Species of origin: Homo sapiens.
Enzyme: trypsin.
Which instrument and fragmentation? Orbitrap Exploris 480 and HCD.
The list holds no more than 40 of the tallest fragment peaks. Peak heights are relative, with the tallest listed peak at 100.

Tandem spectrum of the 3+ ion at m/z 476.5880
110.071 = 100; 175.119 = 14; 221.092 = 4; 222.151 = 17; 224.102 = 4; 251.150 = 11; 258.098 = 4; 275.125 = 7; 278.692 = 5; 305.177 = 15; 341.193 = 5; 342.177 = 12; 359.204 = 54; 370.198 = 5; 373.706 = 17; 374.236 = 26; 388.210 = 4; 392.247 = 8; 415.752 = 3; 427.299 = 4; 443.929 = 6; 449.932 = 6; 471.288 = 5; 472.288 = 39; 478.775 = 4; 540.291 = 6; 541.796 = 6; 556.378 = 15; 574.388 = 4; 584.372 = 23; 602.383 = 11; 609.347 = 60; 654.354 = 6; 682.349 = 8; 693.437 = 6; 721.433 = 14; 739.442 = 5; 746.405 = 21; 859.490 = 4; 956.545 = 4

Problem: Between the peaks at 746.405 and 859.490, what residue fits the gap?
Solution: A gap of 113.085 fits leucine or isoleucine (L/I), residue mass 113.084.

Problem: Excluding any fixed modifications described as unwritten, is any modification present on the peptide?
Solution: Yes, it bears a TMTpro tag on the N-terminus and phosphorylation on S1.

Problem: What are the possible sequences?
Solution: (+304.21)-S(+79.97)PIHHIPSR, 99%

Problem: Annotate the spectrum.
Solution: 110.071 immonium H, 175.119 y1, 251.150 internal IH, 275.125 internal HH, 305.177 y5^2+, 341.193 y3-18, 342.177 y3-17, 359.204 y3, 373.706 y6^2+, 388.210 internal IHH, 443.929 precursor-98^3+, 471.288 b2-98, 472.288 y4, 478.775 y8^2+, 584.372 b3-98, 609.347 y5, 654.354 a3, 682.349 b3, 721.433 b4-98, 746.405 y6, 859.490 y7, 956.545 y8